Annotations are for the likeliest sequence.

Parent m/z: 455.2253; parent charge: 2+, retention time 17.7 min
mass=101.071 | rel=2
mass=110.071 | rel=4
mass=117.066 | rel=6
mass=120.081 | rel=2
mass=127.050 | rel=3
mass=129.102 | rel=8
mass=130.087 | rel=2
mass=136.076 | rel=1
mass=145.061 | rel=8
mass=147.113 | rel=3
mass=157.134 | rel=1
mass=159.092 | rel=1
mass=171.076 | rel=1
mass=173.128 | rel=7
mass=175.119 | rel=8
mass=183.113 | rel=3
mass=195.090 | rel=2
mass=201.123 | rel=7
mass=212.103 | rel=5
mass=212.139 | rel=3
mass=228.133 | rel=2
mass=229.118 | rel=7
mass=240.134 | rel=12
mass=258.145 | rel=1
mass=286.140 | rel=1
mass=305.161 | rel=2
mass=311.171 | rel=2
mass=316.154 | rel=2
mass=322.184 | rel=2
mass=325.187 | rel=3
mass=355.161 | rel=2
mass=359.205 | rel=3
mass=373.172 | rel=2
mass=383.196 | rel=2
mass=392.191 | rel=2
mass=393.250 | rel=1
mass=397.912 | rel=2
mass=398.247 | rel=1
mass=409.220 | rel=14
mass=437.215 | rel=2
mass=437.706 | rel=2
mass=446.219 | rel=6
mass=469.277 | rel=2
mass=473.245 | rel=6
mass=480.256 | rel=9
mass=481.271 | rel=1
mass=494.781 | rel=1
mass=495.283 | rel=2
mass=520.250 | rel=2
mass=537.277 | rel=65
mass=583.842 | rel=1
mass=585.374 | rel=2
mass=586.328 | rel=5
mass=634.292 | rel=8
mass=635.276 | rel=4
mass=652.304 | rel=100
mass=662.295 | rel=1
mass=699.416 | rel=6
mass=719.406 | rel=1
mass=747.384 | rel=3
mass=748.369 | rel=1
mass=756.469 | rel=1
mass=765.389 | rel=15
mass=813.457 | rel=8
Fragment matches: 175.119 (y1), 322.184 (y2), 409.220 (y3), 480.256 (y4), 537.277 (y5), 652.304 (y6), 765.389 (y7), 383.196 (y7^2+), 145.061 (b2), 258.145 (b3), 373.172 (b4), 305.161 (y2-NH3), 392.191 (y3-NH3), 520.250 (y5-NH3), 634.292 (y6-H2O), 635.276 (y6-NH3), 747.384 (y7-H2O), 127.050 (b2-H2O), 240.134 (b3-H2O), 355.161 (b4-H2O), 117.066 (a2), 446.219 (precursor-H2O^2+), 173.128 (int SL-CO), 183.113 (int SL-H2O), 201.123 (int SL), 229.118 (int LN[Deamidated]), 286.140 (int LN[Deamidated]G), 120.081 (immonium F)
Putative IDs: {"GSLN[Deamidated]GASFR": "99%"}
PTMs: deamidation on N4
Theoretical neutral mass: 908.4352 Da
Mass error: +0.9 ppm
From protein: Glyceraldehyde-3-phosphate dehydrogenase (Amuc_1417, B2UKW7)
Order not fixed by the main ion series: G1-S2

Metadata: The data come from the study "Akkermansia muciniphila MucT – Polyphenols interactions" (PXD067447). Origin (species): Akkermansia muciniphila ATCC BAA-835. Sample conditions: strain: MucT (ATCC BAA-835); material: cells; medium: basal medium; treatment: vehicle control; time: 21 h. The peptides come from proteins digested with trypsin. Acquired on Orbitrap Exploris 480 with HCD.